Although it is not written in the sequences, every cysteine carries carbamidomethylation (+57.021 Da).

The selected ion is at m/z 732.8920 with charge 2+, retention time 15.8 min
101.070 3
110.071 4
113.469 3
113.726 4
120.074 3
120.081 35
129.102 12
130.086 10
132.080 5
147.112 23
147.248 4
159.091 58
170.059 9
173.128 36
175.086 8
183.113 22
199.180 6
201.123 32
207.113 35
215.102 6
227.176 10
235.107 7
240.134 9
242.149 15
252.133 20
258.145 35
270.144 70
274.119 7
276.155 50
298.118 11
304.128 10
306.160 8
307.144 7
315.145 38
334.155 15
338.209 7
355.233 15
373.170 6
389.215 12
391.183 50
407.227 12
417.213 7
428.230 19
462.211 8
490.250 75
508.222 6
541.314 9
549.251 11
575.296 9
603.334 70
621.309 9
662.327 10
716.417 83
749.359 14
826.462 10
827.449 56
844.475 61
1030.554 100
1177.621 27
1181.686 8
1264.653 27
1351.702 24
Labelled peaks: imm Q (101.07), imm F (120.08), y1-H2O (129.10), y1-NH3 (130.09), y1 (147.11), imm W (159.09), a2 (173.13), b2-H2O (183.11), int. LI-CO (199.18), b2 (201.12), int. SF-CO (207.11), int. VD (215.10), int. LI (227.18), int. SF (235.11), int. QL (242.15), y2-H2O (258.15), b3-H2O (270.14), y2 (276.16), int. FW-CO (306.16), int. WQ (315.15), int. FW (334.16), int. QLI (355.23), y3-H2O (373.17), y3 (391.18), b4-H2O (417.21), int. WQL (428.23), int. FWQ (462.21), y4 (490.25), int. SSFW (508.22), int. WQLI (541.31), int. FWQL (575.30), y5 (603.33), y6 (716.42), b6 (749.36), y7-H2O (826.46), y7-NH3 (827.45), y7 (844.48), y8 (1030.55), y9 (1177.62), y10 (1264.65)
Suggested sequence: LSSFWQLIVDEK
Posterior probability: 0.99
PTMs: none | Elemental formula: C69H105N15O20 | Mass error: +2.3 ppm | Share of listed intensity explained: 86% | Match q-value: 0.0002

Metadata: The study provides deep proteomes of cell line models used in SARS-CoV-2 research (Calu-3, Caco-2, ACE2-transfected A549, Vero E6) and follows proteome changes upon SARS-CoV-2 infection of Vero E6 cells. It also builds spectral libraries for DIA and PRM assays of viral proteins. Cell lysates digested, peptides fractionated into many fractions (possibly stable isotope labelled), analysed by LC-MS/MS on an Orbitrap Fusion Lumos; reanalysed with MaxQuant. Conditions of this sample: material: cells. The enzyme used for digestion was trypsin. These spectra were measured on Orbitrap Fusion Lumos.